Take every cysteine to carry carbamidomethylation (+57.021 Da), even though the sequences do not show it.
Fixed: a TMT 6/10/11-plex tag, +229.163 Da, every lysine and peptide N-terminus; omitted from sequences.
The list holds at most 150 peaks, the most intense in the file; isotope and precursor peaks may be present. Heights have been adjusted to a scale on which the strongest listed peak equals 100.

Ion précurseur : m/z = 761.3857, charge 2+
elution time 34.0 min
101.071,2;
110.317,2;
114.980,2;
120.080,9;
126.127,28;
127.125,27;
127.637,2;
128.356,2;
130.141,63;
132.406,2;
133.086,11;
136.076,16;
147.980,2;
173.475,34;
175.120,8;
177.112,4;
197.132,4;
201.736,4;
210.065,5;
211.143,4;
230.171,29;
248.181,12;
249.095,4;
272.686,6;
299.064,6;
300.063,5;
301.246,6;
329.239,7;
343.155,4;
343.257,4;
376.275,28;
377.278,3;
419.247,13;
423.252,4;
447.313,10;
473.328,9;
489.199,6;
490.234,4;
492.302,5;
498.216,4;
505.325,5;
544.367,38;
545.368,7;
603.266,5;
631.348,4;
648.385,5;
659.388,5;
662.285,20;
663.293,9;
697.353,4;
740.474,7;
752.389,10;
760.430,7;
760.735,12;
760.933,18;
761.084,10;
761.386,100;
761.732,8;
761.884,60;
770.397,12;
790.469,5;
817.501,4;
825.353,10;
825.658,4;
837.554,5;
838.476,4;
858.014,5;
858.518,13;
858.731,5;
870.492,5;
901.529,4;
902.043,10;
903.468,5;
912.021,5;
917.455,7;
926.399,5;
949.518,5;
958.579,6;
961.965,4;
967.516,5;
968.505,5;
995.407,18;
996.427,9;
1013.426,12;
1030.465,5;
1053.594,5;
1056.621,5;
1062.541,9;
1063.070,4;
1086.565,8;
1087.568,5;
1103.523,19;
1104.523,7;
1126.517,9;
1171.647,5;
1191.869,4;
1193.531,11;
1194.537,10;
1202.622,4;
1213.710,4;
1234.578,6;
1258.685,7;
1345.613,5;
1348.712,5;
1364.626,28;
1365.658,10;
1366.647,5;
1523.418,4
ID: VYYDFADMLR
Estimated probability: 99%
PTMs: only the fixed ones
Molecular formula: C68[13C]4H105N14[15N]O19S
Precursor error: +2.1 ppm
Intensity explained: 43%
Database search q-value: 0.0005
Order taken from the database: Y3-D4, A6-D7
Marked peaks:
m/z 120.080: imm. F
m/z 126.127: reporter
m/z 127.125: reporter
m/z 130.141: reporter
m/z 136.076: imm. Y
m/z 175.120: y1
m/z 230.171: cleaved tag
m/z 301.246: a1
m/z 329.239: b1
m/z 419.247: y3
m/z 492.302: b2
m/z 752.389: y6
m/z 761.386: prec²⁺
m/z 761.884: prec²⁺ isotope
m/z 770.397: b4
m/z 917.455: b5
m/z 1013.426: y8-NH3
m/z 1030.465: y8
m/z 1103.523: b7
m/z 1104.523: b7 isotope
m/z 1193.531: y9
m/z 1194.537: y9 isotope
m/z 1234.578: b8

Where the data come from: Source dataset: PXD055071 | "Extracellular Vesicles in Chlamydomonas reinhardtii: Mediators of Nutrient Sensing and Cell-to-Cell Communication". Organism: Chlamydomonas reinhardtii. Sample details: material: extracellular vesicles from culture medium. Digestion of the proteins employed trypsin. Fragment spectra were generated by HCD and measured on Orbitrap Fusion.